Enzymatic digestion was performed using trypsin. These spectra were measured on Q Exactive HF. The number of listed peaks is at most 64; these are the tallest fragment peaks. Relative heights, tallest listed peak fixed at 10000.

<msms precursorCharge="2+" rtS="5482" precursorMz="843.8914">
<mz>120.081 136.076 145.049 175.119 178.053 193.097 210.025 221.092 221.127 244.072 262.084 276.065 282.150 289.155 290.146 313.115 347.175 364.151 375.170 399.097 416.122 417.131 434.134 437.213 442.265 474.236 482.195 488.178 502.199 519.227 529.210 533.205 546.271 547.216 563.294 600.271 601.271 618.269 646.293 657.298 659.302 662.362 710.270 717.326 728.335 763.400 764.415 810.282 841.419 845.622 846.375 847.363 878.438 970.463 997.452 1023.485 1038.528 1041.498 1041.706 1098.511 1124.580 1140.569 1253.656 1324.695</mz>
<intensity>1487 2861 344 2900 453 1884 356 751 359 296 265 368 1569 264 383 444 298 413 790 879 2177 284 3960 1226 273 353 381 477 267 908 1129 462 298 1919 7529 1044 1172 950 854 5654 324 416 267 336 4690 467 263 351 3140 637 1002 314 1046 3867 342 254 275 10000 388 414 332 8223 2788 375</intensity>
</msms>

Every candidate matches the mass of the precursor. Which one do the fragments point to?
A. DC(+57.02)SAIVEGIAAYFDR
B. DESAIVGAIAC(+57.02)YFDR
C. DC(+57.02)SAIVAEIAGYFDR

Choice C, DC(+57.02)SAIVAEIAGYFDR. How many b and y ions match? 12 for A, 4 for B and 18 for C.

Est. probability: 99%
Peak assignments:
120.08	imm F
136.08	imm Y
175.12	y1
193.10	int(GY-CO)
221.09	int(GY)
276.07	b2
290.15	y2
416.12	b4-H2O
434.13	b4
437.21	y3
529.21	b5-H2O
547.22	b5
600.27	y4
646.29	b6
657.30	y5
717.33	b7
728.34	y6
841.42	y7
846.38	b8
970.46	y8
1023.49	y9-H2O
1041.50	y9
1140.57	y10
1253.66	y11
1324.70	y12